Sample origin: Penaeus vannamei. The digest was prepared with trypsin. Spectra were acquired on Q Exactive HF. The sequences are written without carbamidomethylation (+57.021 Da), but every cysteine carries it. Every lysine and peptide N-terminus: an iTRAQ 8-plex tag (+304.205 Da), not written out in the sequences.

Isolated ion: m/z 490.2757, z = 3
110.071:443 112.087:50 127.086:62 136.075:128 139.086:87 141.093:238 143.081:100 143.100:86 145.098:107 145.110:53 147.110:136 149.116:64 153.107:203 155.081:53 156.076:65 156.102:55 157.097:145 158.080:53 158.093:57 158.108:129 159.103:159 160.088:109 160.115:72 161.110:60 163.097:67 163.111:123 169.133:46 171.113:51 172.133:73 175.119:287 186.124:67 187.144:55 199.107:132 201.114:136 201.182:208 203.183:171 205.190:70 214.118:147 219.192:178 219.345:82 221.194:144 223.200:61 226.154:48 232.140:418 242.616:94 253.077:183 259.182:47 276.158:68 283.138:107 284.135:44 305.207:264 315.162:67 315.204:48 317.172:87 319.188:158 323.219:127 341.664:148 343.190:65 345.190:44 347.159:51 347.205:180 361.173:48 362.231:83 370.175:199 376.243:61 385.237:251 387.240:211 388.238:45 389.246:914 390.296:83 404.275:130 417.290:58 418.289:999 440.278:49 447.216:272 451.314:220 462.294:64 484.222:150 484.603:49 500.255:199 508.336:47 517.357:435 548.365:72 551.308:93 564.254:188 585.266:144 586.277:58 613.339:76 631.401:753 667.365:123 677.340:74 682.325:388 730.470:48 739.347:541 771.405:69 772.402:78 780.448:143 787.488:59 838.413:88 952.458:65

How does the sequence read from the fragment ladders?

The neutral mass is 1467.805 Da for the 3+ precursor at m/z 490.2757.

Starting from water plus a proton (19.018), the y series reads from the C-terminus:
y1 175.119: +156.101 = R
y2 232.140: +57.021 = G
y3 347.159: +115.019 = D
y4 484.222: +137.063 = H
y5 585.266: +101.044 = T
y6 682.325: +97.059 = P
y7 739.347: +57.022 = G
y8 838.413: +99.066 = V
y9 952.458: +114.045 = N
Delta (MH+ - last y): 516.35 = possibly L/I + V, after taking off the terminal +304.21 (order not shown)

Start at 1.007 (a proton) and follow the b series from the N-terminus:
b1 418.289: +417.282 = L/I with the terminal +304.21
b2 517.357: +99.068 = V
b3 631.401: +114.044 = N
b4 730.470: +99.069 = V
b5 787.488: +57.018 = G

The matching sequence is LVNVGPTHDGR, which has a calculated mass of 1467.810 Da. Telling L from I takes more than these masses.

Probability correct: 0.99
Peak identities: {"110.071": "H immonium", "112.087": "R-17 immonium", "158.093": "y1-17", "175.119": "y1", "232.140": "y2", "242.616": "y4^2+", "284.135": "y5-18^2+", "341.664": "y6^2+", "347.159": "y3", "361.173": "y7-18^2+", "370.175": "y7^2+", "390.296": "a1", "418.289": "b1", "484.222": "y4", "484.603": "prec-17^3+", "517.357": "b2", "585.266": "y5", "631.401": "b3", "682.325": "y6", "730.470": "b4", "739.347": "y7", "787.488": "b5", "838.413": "y8", "952.458": "y9"}